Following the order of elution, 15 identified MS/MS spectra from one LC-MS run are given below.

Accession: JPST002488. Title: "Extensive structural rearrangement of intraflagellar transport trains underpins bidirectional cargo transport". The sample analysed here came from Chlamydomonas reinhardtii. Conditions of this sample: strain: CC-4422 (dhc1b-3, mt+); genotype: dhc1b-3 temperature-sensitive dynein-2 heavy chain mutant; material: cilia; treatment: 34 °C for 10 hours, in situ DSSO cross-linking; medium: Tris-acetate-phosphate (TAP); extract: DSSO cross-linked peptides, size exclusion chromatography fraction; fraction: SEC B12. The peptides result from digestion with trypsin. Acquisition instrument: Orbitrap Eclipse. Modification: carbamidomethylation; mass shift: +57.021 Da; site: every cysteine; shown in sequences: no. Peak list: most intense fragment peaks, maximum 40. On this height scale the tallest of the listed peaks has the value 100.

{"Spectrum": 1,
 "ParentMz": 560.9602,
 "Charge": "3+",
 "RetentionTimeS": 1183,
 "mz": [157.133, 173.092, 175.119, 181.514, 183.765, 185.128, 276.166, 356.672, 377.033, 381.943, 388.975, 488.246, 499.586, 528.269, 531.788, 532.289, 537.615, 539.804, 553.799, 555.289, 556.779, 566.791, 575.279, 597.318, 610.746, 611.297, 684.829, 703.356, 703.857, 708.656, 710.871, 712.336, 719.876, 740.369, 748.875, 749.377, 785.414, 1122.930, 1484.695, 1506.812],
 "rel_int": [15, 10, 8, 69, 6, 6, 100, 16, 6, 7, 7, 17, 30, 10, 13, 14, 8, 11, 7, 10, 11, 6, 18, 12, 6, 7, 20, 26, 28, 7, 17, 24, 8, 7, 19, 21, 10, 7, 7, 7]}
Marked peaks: 175.119: y1, 276.166: y2, 488.246: y4, 575.279: y5, 712.336: y6, 356.672: y6^2, 684.829: y12^2, 748.875: y13^2, 499.586: y13^3, 185.128: b2, 785.414: b7, 553.799: b10^2, 597.318: b11^2, 703.356: b13^2, 611.297: y11-18^2, 740.369: y13-17^2, 157.133: a2, 555.289: precursor-17^3, 703.857: b13^2 iso1, 749.377: y13^2 iso1
Ranking:
1) ALKEQTNLAHSPDTR (prob. 99%)
Chemical formula: C70H117N23O25; Bonds covered: 8 of 14; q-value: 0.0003

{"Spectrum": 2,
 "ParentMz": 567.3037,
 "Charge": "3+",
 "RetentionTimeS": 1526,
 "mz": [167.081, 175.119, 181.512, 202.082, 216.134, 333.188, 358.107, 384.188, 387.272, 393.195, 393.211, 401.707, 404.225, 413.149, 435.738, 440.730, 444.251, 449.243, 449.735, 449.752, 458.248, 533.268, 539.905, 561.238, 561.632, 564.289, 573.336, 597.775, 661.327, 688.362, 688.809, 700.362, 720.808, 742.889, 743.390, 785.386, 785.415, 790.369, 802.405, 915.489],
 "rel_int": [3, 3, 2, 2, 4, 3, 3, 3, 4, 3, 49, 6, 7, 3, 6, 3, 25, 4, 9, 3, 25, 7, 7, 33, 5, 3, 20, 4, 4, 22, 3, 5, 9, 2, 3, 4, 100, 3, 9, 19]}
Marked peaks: 175.119: y1, 387.272: y3, 573.336: y5, 785.415: y7, 393.211: y7^2, 449.752: y8^2, 742.889: y13^2, 216.134: b2, 688.362: b6, 802.405: b7, 401.707: b7^2, 915.489: b8, 458.248: b8^2, 564.289: b10^2, 785.386: b7-17, 393.195: b7-17^2, 449.243: b8-18^2, 449.735: b8-17^2, 561.632: precursor-17^3, 202.082: internal-SN, 743.390: y13^2 iso1
Ranking:
1) SKKQESNLPDGEVLR (prob. 99%)
Chemical formula: C71H122N22O26; Bonds covered: 7 of 14; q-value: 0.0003
Likely interfering peptide: QMDMEKM[Oxidation]EQEASAR (3+, m/z 567.24): 333.188: y3, 404.225: y4, 533.268: y5, 661.327: y6, 790.369: y7

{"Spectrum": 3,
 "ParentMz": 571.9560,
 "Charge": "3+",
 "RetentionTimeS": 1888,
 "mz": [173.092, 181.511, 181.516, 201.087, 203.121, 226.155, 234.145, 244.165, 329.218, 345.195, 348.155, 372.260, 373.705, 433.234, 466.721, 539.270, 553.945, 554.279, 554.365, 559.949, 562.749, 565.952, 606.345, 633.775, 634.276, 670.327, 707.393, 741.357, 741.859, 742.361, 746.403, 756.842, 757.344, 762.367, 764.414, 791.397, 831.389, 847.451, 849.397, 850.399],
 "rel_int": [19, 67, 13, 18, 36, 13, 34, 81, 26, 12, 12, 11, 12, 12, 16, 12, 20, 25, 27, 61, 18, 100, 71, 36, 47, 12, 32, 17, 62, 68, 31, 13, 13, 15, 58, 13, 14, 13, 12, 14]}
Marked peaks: 234.145: y2, 606.345: y6, 707.393: y7, 764.414: y8, 433.234: y9^2, 762.367: b6, 849.397: b7, 329.218: y3-18, 345.195: y7-18^2, 746.403: y8-18, 373.705: y8-18^2, 847.451: y9-18, 831.389: b7-18, 466.721: b8-18^2, 565.952: precursor-18^3
Ranking:
1) IKEFEDSTGTGTTISK (prob. 90%)
Chemical formula: C73H120N18O29; Bonds covered: 6 of 15; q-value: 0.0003

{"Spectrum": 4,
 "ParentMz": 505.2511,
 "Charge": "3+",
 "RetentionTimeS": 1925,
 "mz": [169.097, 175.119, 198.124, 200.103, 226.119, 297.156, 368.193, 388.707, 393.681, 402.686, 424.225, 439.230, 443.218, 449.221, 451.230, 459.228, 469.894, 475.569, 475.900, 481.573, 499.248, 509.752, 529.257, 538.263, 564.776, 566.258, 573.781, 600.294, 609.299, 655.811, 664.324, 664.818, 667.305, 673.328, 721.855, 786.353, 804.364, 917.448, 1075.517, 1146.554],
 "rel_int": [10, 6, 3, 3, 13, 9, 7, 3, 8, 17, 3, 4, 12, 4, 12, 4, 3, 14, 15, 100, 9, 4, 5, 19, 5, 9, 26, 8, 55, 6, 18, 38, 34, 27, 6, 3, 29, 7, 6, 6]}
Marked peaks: 175.119: y1, 451.230: y3, 226.119: y3^2, 566.258: y4, 667.305: y5, 804.364: y6, 402.686: y6^2, 917.448: y7, 459.228: y7^2, 509.752: y8^2, 1075.517: y9, 538.263: y9^2, 1146.554: y10, 573.781: y10^2, 609.299: y11^2, 673.328: y12^2, 449.221: y12^3, 721.855: y13^2, 481.573: y13^3, 169.097: b2, 297.156: b3, 368.193: b4, 439.230: b5, 424.225: b9^2, 786.353: y6-18, 393.681: y6-18^2, 529.257: y9-18^2, 564.776: y10-18^2, 600.294: y11-18^2, 664.324: y12-18^2, 664.818: y12-17^2, 499.248: precursor-18^3, 200.103: internal-QA
Ranking:
1) APQAAGTIHTDFER (prob. 99%)
Chemical formula: C65H100N20O22; Bonds covered: 12 of 13; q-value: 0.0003

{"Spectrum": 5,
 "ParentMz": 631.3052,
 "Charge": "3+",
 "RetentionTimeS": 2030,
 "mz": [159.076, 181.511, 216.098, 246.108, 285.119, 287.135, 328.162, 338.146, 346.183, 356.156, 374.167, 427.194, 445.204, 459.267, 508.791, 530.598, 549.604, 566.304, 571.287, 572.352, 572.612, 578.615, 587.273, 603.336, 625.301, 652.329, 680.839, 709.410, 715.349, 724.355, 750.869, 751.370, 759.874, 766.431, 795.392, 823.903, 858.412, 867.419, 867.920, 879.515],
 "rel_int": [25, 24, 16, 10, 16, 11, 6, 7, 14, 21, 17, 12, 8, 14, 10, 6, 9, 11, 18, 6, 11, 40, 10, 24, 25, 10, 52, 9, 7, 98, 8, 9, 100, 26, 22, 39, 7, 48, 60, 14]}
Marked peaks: 346.183: y4, 459.267: y5, 572.352: y6, 709.410: y7, 766.431: y8, 879.515: y9, 508.791: y10^2, 566.304: y11^2, 652.329: y13^2, 680.839: y14^2, 724.355: y15^2, 759.874: y16^2, 795.392: y17^2, 823.903: y18^2, 549.604: y18^3, 867.419: y19^2, 578.615: y19^3, 159.076: b2, 246.108: b3, 374.167: b5, 445.204: b6, 715.349: y15-18^2, 750.869: y16-18^2, 858.412: y19-18^2, 285.119: b4-18, 356.156: b5-18, 427.194: b6-18, 625.301: precursor-18^3, 216.098: internal-ASG, 287.135: internal-ASGA, 751.370: y16-18^2 iso1, 867.920: y19^2 iso1
Ranking:
1) SASGAASGGDDHLGHLLGGGR (prob. 99%)
Chemical formula: C76H122N28O29; Bonds covered: 15 of 20; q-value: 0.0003

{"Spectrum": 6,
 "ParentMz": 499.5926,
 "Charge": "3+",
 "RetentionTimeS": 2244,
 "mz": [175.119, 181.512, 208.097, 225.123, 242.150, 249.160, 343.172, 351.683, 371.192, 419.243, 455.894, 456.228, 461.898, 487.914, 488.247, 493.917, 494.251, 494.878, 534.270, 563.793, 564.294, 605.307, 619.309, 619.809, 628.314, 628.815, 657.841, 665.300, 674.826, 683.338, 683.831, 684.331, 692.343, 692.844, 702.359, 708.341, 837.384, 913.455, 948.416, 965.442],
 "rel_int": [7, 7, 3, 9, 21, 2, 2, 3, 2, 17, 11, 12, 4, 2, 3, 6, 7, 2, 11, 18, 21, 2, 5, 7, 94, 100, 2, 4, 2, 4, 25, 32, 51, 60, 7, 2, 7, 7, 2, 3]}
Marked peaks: 175.119: y1, 419.243: y3, 534.270: y4, 605.307: y5, 702.359: y6, 351.683: y6^2, 913.455: y8, 563.793: y10^2, 628.314: y11^2, 692.343: y12^2, 461.898: y12^3, 242.150: b2, 371.192: b3, 343.172: y6-17^2, 619.309: y11-18^2, 683.338: y12-18^2, 683.831: y12-17^2, 225.123: b2-17, 493.917: precursor-17^3, 494.251: precursor-17^3 iso1, 564.294: y10^2 iso1, 619.809: y11-18^2 iso1, 628.815: y11^2 iso1, 684.331: y12-17^2 iso1, 692.844: y12^2 iso1
Ranking:
1) IQEGRPNPADLMR (prob. 99%)
Chemical formula: C62H105N21O20S; Bonds covered: 9 of 12; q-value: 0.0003

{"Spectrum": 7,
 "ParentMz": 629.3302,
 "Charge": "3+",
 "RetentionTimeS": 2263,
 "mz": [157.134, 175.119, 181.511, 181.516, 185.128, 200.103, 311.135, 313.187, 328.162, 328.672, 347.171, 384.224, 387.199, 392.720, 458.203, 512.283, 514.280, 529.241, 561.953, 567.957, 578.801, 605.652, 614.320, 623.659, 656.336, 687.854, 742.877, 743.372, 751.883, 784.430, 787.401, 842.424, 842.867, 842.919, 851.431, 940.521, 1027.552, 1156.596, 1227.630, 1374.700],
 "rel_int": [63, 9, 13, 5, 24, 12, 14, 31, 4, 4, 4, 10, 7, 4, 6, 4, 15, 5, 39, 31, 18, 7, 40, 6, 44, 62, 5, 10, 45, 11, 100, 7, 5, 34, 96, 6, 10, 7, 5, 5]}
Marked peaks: 175.119: y1, 387.199: y3, 656.336: y6, 328.672: y6^2, 784.430: y7, 392.720: y7^2, 940.521: y9, 1027.552: y10, 514.280: y10^2, 1156.596: y11, 578.801: y11^2, 1227.630: y12, 614.320: y12^2, 1374.700: y13, 687.854: y13^2, 751.883: y14^2, 787.401: y15^2, 851.431: y16^2, 567.957: y16^3, 605.652: y17^3, 185.128: b2, 313.187: b3, 384.224: b4, 512.283: b5, 742.877: y14-18^2, 743.372: y14-17^2, 842.424: y16-18^2, 842.919: y16-17^2, 157.134: a2, 623.659: precursor-17^3, 200.103: internal-QA, 328.162: internal-QAQ, 347.171: internal-AQF
Ranking:
1) AIQAQFAESGVKPTAPDR (prob. 99%)
Chemical formula: C82H132N24O27; Bonds covered: 13 of 17; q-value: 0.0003

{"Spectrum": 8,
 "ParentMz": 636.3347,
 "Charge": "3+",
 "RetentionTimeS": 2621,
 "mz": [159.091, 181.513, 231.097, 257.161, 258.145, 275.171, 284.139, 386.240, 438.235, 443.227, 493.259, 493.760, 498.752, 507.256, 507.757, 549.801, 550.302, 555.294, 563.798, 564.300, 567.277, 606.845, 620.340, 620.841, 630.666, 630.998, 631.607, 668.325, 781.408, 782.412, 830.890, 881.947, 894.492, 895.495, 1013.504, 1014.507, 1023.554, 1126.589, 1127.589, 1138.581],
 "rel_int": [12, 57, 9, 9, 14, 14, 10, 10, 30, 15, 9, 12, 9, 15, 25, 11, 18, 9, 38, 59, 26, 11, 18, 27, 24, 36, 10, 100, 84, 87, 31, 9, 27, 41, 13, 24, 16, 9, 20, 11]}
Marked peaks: 275.171: y2, 438.235: y3, 567.277: y4, 284.139: y4^2, 668.325: y5, 781.408: y6, 894.492: y7, 386.240: b3, 443.227: b7^2, 1013.504: b9, 507.256: b9^2, 1126.589: b10, 563.798: b10^2, 620.340: b11^2, 257.161: y2-18, 258.145: y2-17, 630.666: precursor-17^3, 231.097: internal-TE, 159.091: imm. W, 620.841: b11^2 iso1, 630.998: precursor-17^3 iso1
Ranking:
1) KKEPWTDGALLTEYQK (prob. 99%)
Chemical formula: C87H135N21O27; Bonds covered: 8 of 15; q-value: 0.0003

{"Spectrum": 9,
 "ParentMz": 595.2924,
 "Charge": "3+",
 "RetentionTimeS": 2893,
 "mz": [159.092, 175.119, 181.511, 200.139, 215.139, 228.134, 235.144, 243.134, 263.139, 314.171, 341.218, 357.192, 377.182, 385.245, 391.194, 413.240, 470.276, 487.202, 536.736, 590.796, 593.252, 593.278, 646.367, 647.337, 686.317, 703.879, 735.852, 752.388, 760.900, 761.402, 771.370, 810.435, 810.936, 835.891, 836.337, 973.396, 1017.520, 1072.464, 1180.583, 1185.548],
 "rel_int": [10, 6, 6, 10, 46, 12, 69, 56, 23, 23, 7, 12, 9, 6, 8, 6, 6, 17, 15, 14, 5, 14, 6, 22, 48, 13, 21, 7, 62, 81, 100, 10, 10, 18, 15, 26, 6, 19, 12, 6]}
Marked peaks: 175.119: y1, 391.194: y3, 593.252: y5, 836.337: y7, 973.396: y8, 487.202: y8^2, 1072.464: y9, 536.736: y9^2, 1185.548: y10, 593.278: y10^2, 686.317: y11^2, 735.852: y12^2, 771.370: y13^2, 835.891: y14^2, 243.134: b2, 314.171: b3, 413.240: b4, 215.139: a2, 385.245: a4, 357.192: internal-AVW, 470.276: internal-AVWI, 159.092: imm. W
Ranking:
1) LEAVWIVHNESDTDR (prob. 99%)
Chemical formula: C77H118N22O27; Bonds covered: 11 of 14; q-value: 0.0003

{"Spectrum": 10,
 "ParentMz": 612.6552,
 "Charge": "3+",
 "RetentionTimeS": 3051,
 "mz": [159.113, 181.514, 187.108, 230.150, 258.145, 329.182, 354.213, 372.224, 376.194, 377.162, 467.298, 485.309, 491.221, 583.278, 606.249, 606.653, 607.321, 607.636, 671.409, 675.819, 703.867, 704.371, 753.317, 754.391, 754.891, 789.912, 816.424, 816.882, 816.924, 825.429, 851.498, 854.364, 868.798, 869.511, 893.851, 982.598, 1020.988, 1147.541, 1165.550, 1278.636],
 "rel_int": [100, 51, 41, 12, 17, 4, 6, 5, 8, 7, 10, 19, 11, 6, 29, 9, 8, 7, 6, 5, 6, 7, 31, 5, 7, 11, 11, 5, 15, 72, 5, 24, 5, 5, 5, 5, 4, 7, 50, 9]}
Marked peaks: 376.194: y3, 491.221: y4, 606.249: y5, 753.317: y6, 377.162: y6^2, 854.364: y7, 1165.550: y10, 583.278: y10^2, 1278.636: y11, 703.867: y12^2, 754.391: y13^2, 789.912: y14^2, 825.429: y15^2, 187.108: b2, 258.145: b3, 329.182: b4, 671.409: b7, 869.511: b9, 982.598: b10, 1147.541: y10-18, 816.424: y15-18^2, 851.498: b9-18, 159.113: a2, 230.150: a3, 606.653: precursor-18^3, 372.224: internal-AATK, 704.371: y12^2 iso1, 754.891: y13^2 iso1, 816.924: y15-18^2 iso1
Ranking:
1) SVAATKLPTLTFDDNSR (prob. 99%)
Chemical formula: C79H130N22O28; Bonds covered: 12 of 16; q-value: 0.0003

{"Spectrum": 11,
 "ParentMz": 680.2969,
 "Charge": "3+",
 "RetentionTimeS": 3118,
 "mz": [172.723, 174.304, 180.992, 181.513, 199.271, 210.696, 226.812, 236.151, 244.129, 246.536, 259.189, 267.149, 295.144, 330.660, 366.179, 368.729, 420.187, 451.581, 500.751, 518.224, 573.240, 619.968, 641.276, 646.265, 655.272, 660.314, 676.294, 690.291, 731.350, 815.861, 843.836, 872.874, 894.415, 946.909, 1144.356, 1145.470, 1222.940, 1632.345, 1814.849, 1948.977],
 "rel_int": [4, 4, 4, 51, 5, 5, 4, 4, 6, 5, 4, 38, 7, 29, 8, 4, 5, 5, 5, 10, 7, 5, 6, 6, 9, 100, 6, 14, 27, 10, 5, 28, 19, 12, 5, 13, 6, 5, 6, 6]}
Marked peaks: 660.314: y5, 330.660: y5^2, 731.350: y6, 366.179: y6^2, 894.415: y7, 872.874: y14^2, 295.144: b2, 1145.470: b9, 573.240: b9^2, 690.291: b11^2, 646.265: b10-17^2, 267.149: a2, 244.129: internal-DK, 420.187: internal-GQYA
Ranking:
1) FFDDKFCGQYAPECVR (prob. 90%)
Chemical formula: C91H127N23O27S2; Bonds covered: 4 of 15; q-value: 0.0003

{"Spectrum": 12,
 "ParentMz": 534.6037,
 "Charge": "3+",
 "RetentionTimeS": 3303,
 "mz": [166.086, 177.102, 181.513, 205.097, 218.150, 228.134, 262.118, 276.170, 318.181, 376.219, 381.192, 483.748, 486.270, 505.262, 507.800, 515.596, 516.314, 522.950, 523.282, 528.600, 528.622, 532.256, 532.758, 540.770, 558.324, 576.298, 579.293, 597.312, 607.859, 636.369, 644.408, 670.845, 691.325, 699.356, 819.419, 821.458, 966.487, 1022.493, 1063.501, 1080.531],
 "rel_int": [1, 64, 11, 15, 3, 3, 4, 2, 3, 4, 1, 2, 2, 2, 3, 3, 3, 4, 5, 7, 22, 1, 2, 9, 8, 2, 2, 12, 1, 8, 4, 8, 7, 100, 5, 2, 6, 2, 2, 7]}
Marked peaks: 218.150: y2, 376.219: y4, 505.262: y5, 576.298: y6, 691.325: y7, 819.419: y8, 966.487: y9, 483.748: y9^2, 1080.531: y10, 540.770: y10^2, 597.312: y11^2, 670.845: y12^2, 699.356: y13^2, 515.596: y14^3, 205.097: b2, 262.118: b3, 1063.501: y10-17, 532.256: y10-17^2, 177.102: a2, 528.600: precursor-18^3, 228.134: internal-IN, 276.170: internal-FK, 318.181: internal-GFI, 532.758: y10-17^2 iso1
Ranking:
1) GFGFINFKDAESAAK (prob. 99%)
Chemical formula: C74H108N18O22; Bonds covered: 12 of 14; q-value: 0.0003

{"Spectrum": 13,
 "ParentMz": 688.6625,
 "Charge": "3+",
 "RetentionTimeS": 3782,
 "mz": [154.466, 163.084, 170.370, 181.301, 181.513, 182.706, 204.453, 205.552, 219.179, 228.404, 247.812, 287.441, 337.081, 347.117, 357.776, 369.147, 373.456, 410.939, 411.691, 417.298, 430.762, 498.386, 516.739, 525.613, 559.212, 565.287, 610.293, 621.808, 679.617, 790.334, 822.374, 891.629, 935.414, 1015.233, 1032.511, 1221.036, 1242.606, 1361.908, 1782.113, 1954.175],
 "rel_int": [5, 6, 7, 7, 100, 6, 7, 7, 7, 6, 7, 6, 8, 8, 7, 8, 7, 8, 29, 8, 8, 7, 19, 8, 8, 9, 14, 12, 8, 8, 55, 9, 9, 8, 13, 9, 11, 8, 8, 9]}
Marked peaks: 610.293: y6, 822.374: y8, 411.691: y8^2, 1032.511: y10, 565.287: y11^2, 347.117: b2, 935.414: b7, 516.739: b8^2, 1242.606: b10, 621.808: b10^2
Ranking:
1) WCGLRDFPPLPDGYGASR (prob. 90%)
Chemical formula: C93H134N26O26S; Bonds covered: 5 of 17; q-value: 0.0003

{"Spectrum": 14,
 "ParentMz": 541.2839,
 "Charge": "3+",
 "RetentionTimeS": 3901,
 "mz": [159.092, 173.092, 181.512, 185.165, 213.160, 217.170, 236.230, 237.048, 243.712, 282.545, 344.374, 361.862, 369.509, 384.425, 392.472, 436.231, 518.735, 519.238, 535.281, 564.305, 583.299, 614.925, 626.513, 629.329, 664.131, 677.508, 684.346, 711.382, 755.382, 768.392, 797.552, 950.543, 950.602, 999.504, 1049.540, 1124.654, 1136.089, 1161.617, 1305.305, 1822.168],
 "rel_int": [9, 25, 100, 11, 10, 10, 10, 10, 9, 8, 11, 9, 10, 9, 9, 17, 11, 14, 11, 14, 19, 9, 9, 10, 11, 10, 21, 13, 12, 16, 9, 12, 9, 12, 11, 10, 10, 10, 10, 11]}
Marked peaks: 436.231: y3, 583.299: y4, 684.346: y5, 755.382: y6, 711.382: y11^2, 768.392: b6, 999.504: y8-18, 564.305: y9-18^2, 173.092: a2, 535.281: precursor-18^3
Ranking:
1) AEYIKYVATFFNR (prob. 99%)
Chemical formula: C78H112N18O20; Bonds covered: 6 of 12; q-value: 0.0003

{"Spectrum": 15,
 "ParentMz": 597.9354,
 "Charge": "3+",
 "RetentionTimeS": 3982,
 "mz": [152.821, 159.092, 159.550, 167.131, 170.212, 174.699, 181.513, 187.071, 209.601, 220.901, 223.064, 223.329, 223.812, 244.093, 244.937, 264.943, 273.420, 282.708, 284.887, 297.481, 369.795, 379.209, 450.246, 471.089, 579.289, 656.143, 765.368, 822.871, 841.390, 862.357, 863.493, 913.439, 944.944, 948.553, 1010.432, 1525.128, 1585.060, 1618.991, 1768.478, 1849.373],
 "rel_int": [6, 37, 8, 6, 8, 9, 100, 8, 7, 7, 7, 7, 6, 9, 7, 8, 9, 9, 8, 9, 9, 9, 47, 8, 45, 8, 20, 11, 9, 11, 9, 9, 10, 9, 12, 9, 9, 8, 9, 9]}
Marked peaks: 379.209: y3, 450.246: y4, 579.289: y5, 765.368: y6, 187.071: b2, 244.093: b3, 822.871: y14-18^2, 862.357: b8-18, 159.092: imm. W
Ranking:
1) EGGEDYKTFWEAFGR (prob. 90%)
Chemical formula: C82H110N20O26; Bonds covered: 6 of 14; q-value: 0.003